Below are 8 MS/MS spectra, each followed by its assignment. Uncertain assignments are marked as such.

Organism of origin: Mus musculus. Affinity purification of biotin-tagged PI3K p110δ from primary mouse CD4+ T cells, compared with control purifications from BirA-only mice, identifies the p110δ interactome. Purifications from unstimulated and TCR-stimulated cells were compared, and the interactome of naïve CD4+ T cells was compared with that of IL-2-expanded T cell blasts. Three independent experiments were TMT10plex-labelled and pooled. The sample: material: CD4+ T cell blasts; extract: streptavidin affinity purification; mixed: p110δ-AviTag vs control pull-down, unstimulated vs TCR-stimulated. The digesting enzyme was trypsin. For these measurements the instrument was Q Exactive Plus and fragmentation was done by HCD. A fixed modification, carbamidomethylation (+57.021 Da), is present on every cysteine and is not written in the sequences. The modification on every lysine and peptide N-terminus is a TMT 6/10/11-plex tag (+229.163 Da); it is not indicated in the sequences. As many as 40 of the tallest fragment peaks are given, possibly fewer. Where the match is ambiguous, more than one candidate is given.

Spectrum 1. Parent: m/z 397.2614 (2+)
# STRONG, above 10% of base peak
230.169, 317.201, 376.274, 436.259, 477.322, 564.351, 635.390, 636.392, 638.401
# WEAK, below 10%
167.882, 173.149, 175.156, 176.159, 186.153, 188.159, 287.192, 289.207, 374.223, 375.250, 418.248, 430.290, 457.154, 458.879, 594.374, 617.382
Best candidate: unidentified

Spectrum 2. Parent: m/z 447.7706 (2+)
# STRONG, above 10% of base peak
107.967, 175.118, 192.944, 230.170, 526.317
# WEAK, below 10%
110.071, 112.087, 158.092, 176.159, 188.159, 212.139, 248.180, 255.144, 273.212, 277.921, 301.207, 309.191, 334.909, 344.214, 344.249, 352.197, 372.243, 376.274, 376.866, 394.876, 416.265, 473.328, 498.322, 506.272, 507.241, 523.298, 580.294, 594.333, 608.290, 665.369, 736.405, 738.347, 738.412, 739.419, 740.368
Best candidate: AAPGPPR
Estimated probability: 70%
Peak labels: 526.317 = b(4), 230.170 = cleaved tag, 175.118 = y(1), 372.243 = b(2), 301.207 = b(1), 352.197 = y(3)-NH3, 523.298 = y(5), 158.092 = y(1)-NH3, 112.087 = immonium R-NH3, 273.212 = a(1), 255.144 = y(2)-NH3, 344.249 = a(2), 506.272 = y(5)-NH3, 594.333 = y(6), 498.322 = a(4)

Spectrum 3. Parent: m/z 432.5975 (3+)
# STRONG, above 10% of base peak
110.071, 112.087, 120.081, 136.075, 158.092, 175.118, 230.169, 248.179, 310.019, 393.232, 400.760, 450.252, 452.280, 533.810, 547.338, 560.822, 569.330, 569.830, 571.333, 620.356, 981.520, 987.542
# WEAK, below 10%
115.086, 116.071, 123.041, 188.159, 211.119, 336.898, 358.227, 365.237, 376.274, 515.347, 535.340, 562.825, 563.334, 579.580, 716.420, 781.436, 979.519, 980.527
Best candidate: YVASNRK
Estimated probability: 25%
Peak labels: 230.169 = cleaved tag, 136.075 = immonium Y, 452.280 = y(6)++, 112.087 = immonium R-NH3, 393.232 = b(1), 376.274 = y(1), 563.334 = b(3), 365.237 = a(1), 515.347 = y(2)-NH3, 716.420 = y(4)-NH3, 535.340 = a(3), 358.227 = y(4)-H2O++

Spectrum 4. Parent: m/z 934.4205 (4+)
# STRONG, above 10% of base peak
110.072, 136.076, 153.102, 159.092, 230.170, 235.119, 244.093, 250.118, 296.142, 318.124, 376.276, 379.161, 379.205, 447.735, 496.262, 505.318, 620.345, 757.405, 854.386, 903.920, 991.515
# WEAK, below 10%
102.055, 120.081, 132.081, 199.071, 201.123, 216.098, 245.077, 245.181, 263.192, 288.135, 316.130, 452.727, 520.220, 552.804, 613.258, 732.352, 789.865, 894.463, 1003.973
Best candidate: no confident match

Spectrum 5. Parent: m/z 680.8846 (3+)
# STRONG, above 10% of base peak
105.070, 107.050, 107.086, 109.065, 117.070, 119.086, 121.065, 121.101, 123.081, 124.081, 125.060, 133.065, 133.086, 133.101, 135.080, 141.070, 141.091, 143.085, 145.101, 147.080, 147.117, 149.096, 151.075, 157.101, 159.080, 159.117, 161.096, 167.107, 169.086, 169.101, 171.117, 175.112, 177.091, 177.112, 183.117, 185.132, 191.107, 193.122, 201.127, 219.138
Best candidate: no confident match

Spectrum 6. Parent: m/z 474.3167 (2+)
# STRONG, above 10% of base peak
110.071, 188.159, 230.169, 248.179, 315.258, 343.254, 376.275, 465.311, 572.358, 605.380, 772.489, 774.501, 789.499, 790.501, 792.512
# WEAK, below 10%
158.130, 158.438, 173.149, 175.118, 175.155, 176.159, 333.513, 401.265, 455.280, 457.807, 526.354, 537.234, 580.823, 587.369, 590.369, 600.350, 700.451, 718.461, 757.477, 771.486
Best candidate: no reliable match

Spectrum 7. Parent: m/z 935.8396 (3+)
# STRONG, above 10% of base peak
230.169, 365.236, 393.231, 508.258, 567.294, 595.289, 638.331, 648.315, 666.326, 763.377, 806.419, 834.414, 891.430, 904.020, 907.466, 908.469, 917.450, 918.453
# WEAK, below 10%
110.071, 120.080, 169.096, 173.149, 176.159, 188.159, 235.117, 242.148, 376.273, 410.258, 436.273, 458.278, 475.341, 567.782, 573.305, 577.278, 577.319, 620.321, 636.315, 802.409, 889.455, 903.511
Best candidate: no peptide assigned

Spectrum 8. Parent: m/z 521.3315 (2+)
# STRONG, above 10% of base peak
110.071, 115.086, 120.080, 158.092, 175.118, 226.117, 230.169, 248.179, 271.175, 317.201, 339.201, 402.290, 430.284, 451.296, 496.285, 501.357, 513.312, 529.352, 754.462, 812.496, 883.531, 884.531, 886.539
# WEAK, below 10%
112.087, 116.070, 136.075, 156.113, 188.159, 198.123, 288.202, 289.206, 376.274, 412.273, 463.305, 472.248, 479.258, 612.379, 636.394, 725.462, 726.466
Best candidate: SLVPQLR
Estimated probability: 75%
Peak labels: 529.352 = b(3), 175.118 = y(1), 430.284 = b(2), 230.169 = cleaved tag, 226.117 = internal-PQ, 496.285 = y(4)-NH3, 513.312 = y(4), 317.201 = b(1), 754.462 = b(5), 158.092 = y(1)-NH3, 501.357 = a(3), 402.290 = a(2), 339.201 = internal-PQL, 271.175 = y(2)-NH3, 198.123 = internal-PQ-CO, 289.206 = a(1), 726.466 = a(5), 725.462 = y(6), 612.379 = y(5), 288.202 = y(2), 412.273 = b(2)-H2O, 112.087 = immonium R-NH3